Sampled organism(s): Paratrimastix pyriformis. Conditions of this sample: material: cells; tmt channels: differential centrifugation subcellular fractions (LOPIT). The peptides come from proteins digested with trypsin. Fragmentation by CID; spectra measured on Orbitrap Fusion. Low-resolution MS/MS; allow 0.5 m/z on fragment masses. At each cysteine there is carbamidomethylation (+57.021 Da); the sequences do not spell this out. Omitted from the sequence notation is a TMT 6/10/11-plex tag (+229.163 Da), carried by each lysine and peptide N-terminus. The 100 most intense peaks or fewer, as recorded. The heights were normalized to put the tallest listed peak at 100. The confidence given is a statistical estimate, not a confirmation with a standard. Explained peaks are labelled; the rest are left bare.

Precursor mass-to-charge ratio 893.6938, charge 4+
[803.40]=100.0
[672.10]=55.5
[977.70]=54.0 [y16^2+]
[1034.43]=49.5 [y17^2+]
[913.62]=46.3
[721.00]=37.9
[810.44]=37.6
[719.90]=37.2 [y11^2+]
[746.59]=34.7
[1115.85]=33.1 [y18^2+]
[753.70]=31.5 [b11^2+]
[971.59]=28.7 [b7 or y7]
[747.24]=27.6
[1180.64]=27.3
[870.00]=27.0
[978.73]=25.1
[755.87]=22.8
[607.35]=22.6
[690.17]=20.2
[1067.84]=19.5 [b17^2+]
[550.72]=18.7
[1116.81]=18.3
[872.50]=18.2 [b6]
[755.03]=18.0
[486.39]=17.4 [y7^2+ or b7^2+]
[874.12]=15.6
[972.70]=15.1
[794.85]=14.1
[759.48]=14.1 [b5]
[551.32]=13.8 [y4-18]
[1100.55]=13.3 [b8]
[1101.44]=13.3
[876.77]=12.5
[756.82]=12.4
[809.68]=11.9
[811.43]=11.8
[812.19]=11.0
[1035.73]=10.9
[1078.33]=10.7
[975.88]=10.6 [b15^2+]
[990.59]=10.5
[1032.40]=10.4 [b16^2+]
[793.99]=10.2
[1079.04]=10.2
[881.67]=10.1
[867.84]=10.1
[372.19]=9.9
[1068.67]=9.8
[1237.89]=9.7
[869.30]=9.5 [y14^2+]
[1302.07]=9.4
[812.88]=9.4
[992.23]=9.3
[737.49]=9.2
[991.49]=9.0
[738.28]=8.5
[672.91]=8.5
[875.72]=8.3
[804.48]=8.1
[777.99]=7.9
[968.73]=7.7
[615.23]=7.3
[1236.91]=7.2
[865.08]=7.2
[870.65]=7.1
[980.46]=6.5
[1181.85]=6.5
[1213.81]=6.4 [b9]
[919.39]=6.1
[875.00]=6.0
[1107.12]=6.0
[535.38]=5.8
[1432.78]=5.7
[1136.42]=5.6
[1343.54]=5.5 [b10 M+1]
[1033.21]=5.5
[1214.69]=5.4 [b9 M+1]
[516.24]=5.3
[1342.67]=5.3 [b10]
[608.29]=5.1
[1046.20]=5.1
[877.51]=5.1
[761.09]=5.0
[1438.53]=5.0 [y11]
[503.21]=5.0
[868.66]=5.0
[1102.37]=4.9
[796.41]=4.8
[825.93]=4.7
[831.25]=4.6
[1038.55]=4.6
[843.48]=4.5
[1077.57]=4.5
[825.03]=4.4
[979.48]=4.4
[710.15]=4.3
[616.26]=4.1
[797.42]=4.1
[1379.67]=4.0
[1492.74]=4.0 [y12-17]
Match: ISEEALVEIEYIESDLAPLEQICECPHR - 99%
Modifications: only the fixed ones; Theoretical neutral mass: 3570.7425 Da; Share of listed intensity explained: 28%; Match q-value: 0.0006; Protein match: Ribosome biogenesis protein YTM1 (PAPYR_5382, A0ABQ8UKU6); Protein positions: 78-105; Taxon: Paratrimastix pyriformis